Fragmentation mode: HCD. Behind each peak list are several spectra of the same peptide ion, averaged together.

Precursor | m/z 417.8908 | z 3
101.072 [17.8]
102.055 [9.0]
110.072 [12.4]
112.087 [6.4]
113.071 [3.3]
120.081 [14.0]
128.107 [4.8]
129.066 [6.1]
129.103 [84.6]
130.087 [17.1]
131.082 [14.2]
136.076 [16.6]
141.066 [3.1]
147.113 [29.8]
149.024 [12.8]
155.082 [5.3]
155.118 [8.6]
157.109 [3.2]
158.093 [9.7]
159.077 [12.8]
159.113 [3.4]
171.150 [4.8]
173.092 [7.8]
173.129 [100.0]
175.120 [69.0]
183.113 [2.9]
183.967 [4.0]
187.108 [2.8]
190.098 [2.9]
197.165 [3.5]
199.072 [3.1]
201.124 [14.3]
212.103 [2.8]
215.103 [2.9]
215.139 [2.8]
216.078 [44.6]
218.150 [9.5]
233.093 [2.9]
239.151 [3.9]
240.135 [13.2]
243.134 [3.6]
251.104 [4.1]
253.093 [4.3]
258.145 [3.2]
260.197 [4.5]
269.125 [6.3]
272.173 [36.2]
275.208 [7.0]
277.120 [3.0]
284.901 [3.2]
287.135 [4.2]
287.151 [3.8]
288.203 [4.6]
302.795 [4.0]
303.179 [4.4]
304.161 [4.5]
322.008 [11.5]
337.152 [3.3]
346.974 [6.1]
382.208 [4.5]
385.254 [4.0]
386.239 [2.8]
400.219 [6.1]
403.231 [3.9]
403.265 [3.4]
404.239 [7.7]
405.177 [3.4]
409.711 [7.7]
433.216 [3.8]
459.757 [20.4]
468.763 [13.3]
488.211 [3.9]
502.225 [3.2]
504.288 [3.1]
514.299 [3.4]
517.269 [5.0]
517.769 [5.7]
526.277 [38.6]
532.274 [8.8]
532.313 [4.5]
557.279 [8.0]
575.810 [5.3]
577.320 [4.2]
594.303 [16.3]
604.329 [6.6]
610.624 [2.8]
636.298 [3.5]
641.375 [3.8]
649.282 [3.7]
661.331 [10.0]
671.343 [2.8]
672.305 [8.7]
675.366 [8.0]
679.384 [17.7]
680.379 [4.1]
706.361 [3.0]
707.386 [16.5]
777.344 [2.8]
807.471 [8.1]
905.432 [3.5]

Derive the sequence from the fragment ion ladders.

The neutral mass calculated from the precursor m/z 417.8908 and charge 3+ is 1250.651 Da.

With water plus a proton (19.018) as the starting point, the y ladder from the C-terminus reads:
y1 147.113: +128.095 = K
y2 275.208: +128.095 = K
y3 403.265: +128.057 = Q
y4 532.313: +129.048 = E
y5 679.384: +147.071 = F
y6 807.471: +128.087 = K
Last y -> MH+ (whole peptide): 444.19 = residues not identified by this step

What the steps support is [444.19]KFEQKK; they leave the rest open.

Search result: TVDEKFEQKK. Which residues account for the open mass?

TVDE weighs 444.186, for the gap of 444.19.
Calculated mass 1250.651 Da; observed 1250.651 Da.

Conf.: 0.99
Assigned peaks:
147.113,y1
275.208,y2
403.265,y3
532.313,y4
679.384,y5
807.471,y6
404.239,y6²⁺
468.763,y7²⁺
526.277,y8²⁺
575.810,y9²⁺
201.124,b2
287.151,b5²⁺
129.103,y1-H2O
130.087,y1-NH3
385.254,y3-H2O
386.239,y3-NH3
514.299,y4-H2O
258.145,y4-NH3²⁺
459.757,y7-H2O²⁺
517.269,y8-H2O²⁺
517.769,y8-NH3²⁺
183.113,b2-H2O
173.129,a2
405.177,int FEQ
101.072,imm. Q
102.055,imm. E
120.081,imm. F
680.379,y5+i